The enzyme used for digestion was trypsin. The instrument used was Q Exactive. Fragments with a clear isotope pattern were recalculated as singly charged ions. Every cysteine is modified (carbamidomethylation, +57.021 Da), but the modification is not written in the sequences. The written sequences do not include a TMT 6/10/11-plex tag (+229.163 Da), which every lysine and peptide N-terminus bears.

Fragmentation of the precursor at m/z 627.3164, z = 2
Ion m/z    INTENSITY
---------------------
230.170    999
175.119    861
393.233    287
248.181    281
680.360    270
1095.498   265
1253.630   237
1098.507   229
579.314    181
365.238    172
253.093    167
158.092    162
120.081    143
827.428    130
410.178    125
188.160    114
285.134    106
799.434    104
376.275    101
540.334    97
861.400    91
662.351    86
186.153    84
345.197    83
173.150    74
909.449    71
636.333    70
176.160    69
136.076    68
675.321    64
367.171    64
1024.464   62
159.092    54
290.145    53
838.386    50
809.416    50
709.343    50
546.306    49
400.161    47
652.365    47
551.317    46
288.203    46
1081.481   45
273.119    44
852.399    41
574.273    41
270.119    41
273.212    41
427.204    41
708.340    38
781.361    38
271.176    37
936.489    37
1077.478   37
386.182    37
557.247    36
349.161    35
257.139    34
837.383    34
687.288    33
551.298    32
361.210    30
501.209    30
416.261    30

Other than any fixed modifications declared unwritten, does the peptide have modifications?
Modifications to report: none.

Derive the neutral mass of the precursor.
Result 1252.618 Da; calc: (m/z − 1.00728) × 2.

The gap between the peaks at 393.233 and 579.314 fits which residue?
Here the gap is 186.081, a match for tryptophan (W) with its residue mass of 186.079.

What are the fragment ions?
y1+ 175.119; y2+ 290.145; y3+ 427.204; y4+ 574.273; y5+ 675.321; y6+ 861.400; b1+ 393.233; b2+ 579.314; b3+ 680.360; b4+ 827.428; y1-NH3+ 158.092; y2-NH3+ 273.119; y3-NH3+ 410.178; y4-NH3+ 557.247; b3-H2O+ 662.351; b4-H2O+ 809.416; a1+ 365.238; a2+ 551.317; a3+ 652.365; a4+ 799.434; p+ 1253.630; internal HD 253.093; internal FH-CO 257.139; internal FH 285.134; internal TFH 386.182; internal FHD 400.161; internal TFHD 501.209; immonium F 120.081; immonium Y 136.076; immonium W 159.092; whole tag 230.170

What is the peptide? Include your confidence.
YWTFHDR
Conf.: very strong, 99%